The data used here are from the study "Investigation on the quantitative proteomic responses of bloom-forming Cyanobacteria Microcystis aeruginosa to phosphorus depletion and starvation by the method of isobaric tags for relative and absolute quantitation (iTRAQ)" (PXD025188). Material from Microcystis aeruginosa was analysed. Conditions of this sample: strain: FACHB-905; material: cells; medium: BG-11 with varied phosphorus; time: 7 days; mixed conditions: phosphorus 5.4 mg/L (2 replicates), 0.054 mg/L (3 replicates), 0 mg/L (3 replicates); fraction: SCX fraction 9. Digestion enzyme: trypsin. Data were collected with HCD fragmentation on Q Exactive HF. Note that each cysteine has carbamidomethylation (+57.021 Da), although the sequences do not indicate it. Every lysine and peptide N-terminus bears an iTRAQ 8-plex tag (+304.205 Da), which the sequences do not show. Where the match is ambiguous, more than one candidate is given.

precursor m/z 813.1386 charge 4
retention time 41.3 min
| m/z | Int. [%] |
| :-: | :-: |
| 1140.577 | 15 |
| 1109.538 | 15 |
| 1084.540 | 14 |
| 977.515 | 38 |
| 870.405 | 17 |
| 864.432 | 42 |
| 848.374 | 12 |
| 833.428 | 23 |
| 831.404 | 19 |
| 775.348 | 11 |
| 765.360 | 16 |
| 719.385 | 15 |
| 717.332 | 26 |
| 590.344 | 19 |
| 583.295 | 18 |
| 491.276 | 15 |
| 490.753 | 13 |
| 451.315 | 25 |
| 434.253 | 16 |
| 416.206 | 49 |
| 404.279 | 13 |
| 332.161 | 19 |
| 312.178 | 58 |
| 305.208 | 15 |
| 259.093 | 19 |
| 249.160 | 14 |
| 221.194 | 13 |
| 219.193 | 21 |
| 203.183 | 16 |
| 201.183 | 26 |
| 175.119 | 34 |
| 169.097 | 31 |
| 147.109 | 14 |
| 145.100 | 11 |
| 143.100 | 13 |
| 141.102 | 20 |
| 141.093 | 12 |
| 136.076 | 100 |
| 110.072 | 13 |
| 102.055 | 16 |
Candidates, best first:
  EGVENFEPAYLFDEGSTIDWRPCGR picked at isotope +1	90%
Mods: only the fixed ones
Formula: C137[13C]7H210N37[15N]O46S
Explained intensity: 42%
Source protein: phosphoribulokinase (prk, B0JPU3)
Location: 207-231
Protein's organism: Microcystis aeruginosa
Measured neutral mass: 3248.525 Da (M+1 peak)
Assigned peaks:
  102.06 imm E
  136.08 imm Y
  175.12 y1+
  332.16 int PAY
  416.21 y6++
  434.25 b1+
  491.28 b2+
  590.34 b3+
  717.33 y12++
  719.39 b4+
  831.40 y6+
  833.43 b5+
  848.37 y14++
  1109.54 b7+